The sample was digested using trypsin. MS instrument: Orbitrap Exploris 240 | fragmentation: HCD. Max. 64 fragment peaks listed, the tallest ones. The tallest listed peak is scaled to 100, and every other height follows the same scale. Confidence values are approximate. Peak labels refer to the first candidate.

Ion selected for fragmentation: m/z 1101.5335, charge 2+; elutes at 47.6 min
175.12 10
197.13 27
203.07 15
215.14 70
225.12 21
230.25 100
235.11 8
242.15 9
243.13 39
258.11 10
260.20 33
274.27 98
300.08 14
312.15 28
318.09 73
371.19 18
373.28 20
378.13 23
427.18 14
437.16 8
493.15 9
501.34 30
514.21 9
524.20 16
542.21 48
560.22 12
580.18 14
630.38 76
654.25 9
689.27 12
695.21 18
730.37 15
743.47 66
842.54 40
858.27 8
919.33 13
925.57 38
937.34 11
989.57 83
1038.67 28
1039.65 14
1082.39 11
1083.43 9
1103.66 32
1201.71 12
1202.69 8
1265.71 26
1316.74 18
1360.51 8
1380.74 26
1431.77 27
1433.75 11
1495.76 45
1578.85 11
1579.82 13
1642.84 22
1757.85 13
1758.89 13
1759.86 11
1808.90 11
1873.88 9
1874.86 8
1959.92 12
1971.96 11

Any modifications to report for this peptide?
Yep: oxidation on M11.

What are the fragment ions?
260.20 y2 +IK
373.28 y3 +I
501.34 y4 +Q
630.38 y5 +E
743.47 y6 +I
842.54 y7 +V
989.57 y8 +M(+15.99)
1265.71 y10 +YI
1380.74 y11 +D
1495.76 y12 +D
1642.84 y13 +F
1757.85 y14 +D
1959.92 y16 +SD
243.13 b2 +EL
560.22 b5 +SDD
937.34 b8 +FDD
925.57 y8-CH4SO
1201.71 y10-CH4SO
1316.74 y11-CH4SO
1431.77 y12-CH4SO
1808.90 y15-CH4SO
225.12 b2-H2O
312.15 b3-H2O
427.18 b4-H2O
542.21 b5-H2O
689.27 b6-H2O
919.33 b8-H2O
1082.39 b9-H2O
215.14 a2
203.07 internal SD
242.15 internal QI
258.11 internal EQ
300.08 internal SDD-H2O
318.09 internal SDD
371.19 internal IEQ
378.13 internal DDF

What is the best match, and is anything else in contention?
ELSDDFDDYIM(+15.99)VIEQIIK
Assignment confidence: almost certain, 99%
Could also be: none

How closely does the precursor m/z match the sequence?
The mass error is +3.4 ppm, as the calculated m/z is 1101.5298.